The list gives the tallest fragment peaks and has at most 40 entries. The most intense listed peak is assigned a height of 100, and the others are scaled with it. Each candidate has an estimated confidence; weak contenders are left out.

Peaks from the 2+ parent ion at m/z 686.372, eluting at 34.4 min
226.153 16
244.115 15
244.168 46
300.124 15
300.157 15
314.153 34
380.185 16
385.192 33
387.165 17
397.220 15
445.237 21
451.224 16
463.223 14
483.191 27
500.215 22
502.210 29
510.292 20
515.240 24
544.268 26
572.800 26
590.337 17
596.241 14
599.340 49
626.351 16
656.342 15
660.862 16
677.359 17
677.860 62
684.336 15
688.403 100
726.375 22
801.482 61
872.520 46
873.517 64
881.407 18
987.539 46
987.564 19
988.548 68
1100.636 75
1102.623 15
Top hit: C[+71.0371]PLDALNTTKPK
Probability correct: 99%
Modifications: propionamide on C1 | Calculated mass: 1370.7228 Da | Explained intensity: 59% | Bond coverage: 7 of 11 | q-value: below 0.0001 | From protein: 5'-AMP-activated protein kinase catalytic subunit alpha-2 (PRKAA2, P54646) | Species: Homo sapiens
Ions assigned: 226.153 -> y2-18; 244.115 -> a2; 244.168 -> y2; 300.157 -> int. LDA; 385.192 -> b3; 445.237 -> int. NTTK; 500.215 -> b4; 510.292 -> int. PLDAL; 590.337 -> y11-18(2+); 599.340 -> y11(2+); 656.342 -> a6; 677.359 -> precursor-18(2+); 677.860 -> precursor-17(2+); 684.336 -> b6; 688.403 -> y6; 801.482 -> y7; 872.520 -> y8; 881.407 -> b8-18; 987.539 -> y9; 1100.636 -> y10

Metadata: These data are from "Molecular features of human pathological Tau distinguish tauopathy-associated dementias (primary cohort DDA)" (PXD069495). Material from Homo sapiens was analysed. Conditions of this sample: material: cerebral cortex; clinical group: chronic traumatic encephalopathy; extract: sarkosyl-insoluble fraction. Protease for the digest: trypsin. Spectra from timsTOF Pro.